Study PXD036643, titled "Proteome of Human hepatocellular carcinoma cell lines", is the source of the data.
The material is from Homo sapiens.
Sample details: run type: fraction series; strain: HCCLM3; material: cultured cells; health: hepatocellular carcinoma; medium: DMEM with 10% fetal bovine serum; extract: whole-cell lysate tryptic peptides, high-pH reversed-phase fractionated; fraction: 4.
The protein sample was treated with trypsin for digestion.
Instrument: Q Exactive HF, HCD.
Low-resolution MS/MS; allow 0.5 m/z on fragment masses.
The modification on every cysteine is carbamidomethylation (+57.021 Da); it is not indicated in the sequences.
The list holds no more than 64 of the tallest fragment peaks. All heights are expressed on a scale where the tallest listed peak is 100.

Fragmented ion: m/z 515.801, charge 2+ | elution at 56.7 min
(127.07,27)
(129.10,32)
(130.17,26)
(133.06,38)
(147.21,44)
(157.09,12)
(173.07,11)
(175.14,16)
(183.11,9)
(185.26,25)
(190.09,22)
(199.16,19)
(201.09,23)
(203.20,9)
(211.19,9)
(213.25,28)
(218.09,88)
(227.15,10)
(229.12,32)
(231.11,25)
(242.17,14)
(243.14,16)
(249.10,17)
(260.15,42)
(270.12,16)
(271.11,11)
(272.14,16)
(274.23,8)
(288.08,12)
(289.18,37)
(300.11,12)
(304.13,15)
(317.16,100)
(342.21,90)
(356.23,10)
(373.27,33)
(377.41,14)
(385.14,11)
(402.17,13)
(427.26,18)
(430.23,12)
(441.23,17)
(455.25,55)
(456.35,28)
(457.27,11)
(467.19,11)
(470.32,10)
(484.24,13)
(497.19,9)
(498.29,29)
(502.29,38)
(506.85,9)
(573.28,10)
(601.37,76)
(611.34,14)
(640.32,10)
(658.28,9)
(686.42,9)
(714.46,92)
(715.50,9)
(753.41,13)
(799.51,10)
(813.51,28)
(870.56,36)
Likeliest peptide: CGVIVELIK (confidence 0.99)
Elemental formula: C46H83N11O13S
Intensity explained: 51%
Bond coverage: 8 of 8
From protein: RuvB-like 1 (RUVBL1, Q9Y265)
Location: 49-57
Organism: Homo sapiens
Precursor neutral mass: 1029.587 Da
Specificity: one end was not made by the enzyme
Order not shown by the fragments: none
Peak annotations:
129.10: y1-H2O
133.06: a1
147.21: y1
190.09: a2
218.09: b2
242.17: y2-H2O
260.15: y2
289.18: a3
317.16: b3
356.23: y3-NH3
373.27: y3
430.23: b4
502.29: y4
506.85: precursor-H2O^2+
601.37: y5
640.32: b6-H2O
658.28: b6
714.46: y6
715.50: y6 isotope
753.41: b7-H2O
813.51: y7
870.56: y8